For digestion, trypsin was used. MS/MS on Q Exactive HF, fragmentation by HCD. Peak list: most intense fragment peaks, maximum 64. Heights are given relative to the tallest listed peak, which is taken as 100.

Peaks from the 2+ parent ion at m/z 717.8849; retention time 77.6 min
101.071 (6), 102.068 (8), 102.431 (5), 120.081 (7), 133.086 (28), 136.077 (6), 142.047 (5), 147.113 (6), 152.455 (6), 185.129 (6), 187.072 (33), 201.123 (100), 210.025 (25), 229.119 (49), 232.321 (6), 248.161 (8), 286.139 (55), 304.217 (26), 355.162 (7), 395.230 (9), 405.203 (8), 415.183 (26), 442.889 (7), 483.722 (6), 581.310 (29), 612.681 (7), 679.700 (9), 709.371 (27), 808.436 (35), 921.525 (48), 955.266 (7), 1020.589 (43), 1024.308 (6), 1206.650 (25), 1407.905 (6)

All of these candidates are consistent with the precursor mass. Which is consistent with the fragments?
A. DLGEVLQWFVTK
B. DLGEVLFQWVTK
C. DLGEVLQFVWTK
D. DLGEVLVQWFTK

Option D: DLGEVLVQWFTK. Matched b and y ions: 9 for A, 9 for B, 9 for C and 12 for D.

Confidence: 99%
Ion assignments:
147.113	y1
248.161	y2
395.230	y3
581.310	y4
709.371	y5
808.436	y6
921.525	y7
1020.589	y8
1206.650	y10
229.119	b2
286.139	b3
415.183	b4
201.123	a2
187.072	int GE
101.071	imm Q
120.081	imm F